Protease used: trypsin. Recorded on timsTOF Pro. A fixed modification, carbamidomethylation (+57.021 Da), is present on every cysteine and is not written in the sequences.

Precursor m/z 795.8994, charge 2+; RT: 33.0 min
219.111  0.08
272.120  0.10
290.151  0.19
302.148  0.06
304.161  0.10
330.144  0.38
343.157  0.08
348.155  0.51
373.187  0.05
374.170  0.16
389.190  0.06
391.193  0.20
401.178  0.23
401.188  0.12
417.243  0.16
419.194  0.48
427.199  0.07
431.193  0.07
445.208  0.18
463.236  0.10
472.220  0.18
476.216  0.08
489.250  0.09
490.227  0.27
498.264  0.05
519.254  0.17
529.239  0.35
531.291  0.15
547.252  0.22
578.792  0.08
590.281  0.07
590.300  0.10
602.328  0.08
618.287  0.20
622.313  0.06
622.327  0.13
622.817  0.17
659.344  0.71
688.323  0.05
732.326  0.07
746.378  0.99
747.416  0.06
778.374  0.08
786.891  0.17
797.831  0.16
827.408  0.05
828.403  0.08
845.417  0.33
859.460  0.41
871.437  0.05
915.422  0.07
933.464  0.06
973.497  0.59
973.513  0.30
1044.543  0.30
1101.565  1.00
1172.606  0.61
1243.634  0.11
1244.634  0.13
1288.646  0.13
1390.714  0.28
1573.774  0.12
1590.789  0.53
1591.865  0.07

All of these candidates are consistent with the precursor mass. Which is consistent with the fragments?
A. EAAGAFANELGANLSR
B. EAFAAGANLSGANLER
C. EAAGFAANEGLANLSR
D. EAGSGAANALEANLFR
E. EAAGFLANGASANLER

Candidate B: EAFAAGANLSGANLER.

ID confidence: high, 99%
Marked peaks: 304.161 is y2 | 417.243 is y3 | 531.291 is y4 | 602.328 is y5 | 659.344 is y6 | 746.378 is y7 | 859.460 is y8 | 973.513 is y9 | 1044.543 is y10 | 1101.565 is y11 | 1172.606 is y12 | 1243.634 is y13 | 622.327 is y13^2+ | 1390.714 is y14 | 348.155 is b3 | 419.194 is b4 | 490.227 is b5 | 547.252 is b6 | 618.287 is b7 | 732.326 is b8 | 845.417 is b9 | 330.144 is b3-H2O | 401.178 is b4-H2O | 472.220 is b5-H2O | 529.239 is b6-H2O | 827.408 is b9-H2O | 828.403 is b9-NH3 | 915.422 is b10-NH3 | 519.254 is a6 | 786.891 is parent-H2O^2+ | 1590.789 is parent | 219.111 is AF internal | 290.151 is AFA internal | 1244.634 is y13 M+1